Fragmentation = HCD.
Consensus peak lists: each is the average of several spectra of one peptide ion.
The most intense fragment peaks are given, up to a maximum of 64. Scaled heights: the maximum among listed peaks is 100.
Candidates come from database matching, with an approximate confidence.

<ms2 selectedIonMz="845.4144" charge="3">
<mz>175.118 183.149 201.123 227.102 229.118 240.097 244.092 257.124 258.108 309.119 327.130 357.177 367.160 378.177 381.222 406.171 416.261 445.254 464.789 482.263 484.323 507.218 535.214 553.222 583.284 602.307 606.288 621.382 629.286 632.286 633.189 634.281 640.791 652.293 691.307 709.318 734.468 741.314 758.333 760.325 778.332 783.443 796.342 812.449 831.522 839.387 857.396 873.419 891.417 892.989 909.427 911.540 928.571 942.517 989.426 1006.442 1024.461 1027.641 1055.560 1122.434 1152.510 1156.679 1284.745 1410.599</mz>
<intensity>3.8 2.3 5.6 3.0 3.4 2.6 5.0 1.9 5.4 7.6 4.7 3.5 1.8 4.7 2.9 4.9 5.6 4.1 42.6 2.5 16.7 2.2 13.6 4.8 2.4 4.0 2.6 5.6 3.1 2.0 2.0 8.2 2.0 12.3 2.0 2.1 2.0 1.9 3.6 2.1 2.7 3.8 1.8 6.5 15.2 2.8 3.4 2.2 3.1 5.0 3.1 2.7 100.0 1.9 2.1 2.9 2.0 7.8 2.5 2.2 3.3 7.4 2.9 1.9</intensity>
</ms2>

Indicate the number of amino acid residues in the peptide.
A total of 23 residues.

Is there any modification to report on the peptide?
Yep: phosphorylation on S4.

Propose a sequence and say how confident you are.
EGAS(+79.97)PEVGSLDQQEVPPLHPVIR
ID confidence: 0.99
Runners-up: n/a

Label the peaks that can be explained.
[(175.118, "y1"), (201.123, "int SL"), (227.102, "int PE"), (229.118, "int EV"), (240.097, "b3-H2O"), (244.092, "int DQ"), (257.124, "int QQ"), (258.108, "b3"), (327.130, "b4-H3PO4"), (357.177, "int LDQ"), (416.261, "y7(2+)"), (445.254, "int PPLH"), (464.789, "y8(2+)"), (484.323, "y4"), (553.222, "b6-H3PO4"), (621.382, "y5"), (633.189, "b6-H2O"), (652.293, "b7-H3PO4"), (709.318, "b8-H3PO4"), (734.468, "y6"), (796.342, "b9-H3PO4"), (812.449, "y14-NH3(2+)"), (831.522, "y7"), (892.989, "y16(2+)"), (909.427, "b10-H3PO4"), (911.540, "y8-NH3"), (928.571, "y8"), (942.517, "y17(2+)"), (1024.461, "b11-H3PO4"), (1027.641, "y9"), (1055.560, "y19(2+)"), (1122.434, "b11"), (1152.510, "b12-H3PO4"), (1156.679, "y10"), (1284.745, "y11")]

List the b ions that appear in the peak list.
b3 and b11.

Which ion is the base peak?
mz=928.571; ion=y8; description=the last 8 residues (PPLHPVIR), charge 1+

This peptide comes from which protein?
Thyroxine-binding globulin (Serpina7, P61939), residues 367 to 389.

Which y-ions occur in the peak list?
y1, y4, y5, y6, y7, y8, y9, y10, y11, y16, y17 and y19.